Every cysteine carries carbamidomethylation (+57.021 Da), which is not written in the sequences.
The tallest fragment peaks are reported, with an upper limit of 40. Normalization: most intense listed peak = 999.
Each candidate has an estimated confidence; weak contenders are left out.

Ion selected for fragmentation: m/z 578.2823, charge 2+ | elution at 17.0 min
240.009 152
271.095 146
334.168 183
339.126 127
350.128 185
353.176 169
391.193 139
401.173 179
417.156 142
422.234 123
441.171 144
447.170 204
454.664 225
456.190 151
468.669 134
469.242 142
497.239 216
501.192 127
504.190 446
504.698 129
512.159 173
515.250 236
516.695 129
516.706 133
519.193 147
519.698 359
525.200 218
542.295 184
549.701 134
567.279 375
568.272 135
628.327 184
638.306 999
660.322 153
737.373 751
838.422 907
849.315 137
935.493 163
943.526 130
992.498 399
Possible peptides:
- YGPTVAAYADK, probability 99%
Precursor mass error: -9.3 ppm; Explained intensity: 43%; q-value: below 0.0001; Order not shown by the fragments: Y8-K11
Fragment ions: 350.13 YAD internal, 401.17 b4-H2O, 567.28 y5, 638.31 y6, 660.32 b7, 737.37 y7, 838.42 y8, 935.49 y9, 992.50 y10

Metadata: Sample conditions: organism: Macaca fascicularis; material: sperm. Protease used: trypsin. The instrument used was timsTOF Pro.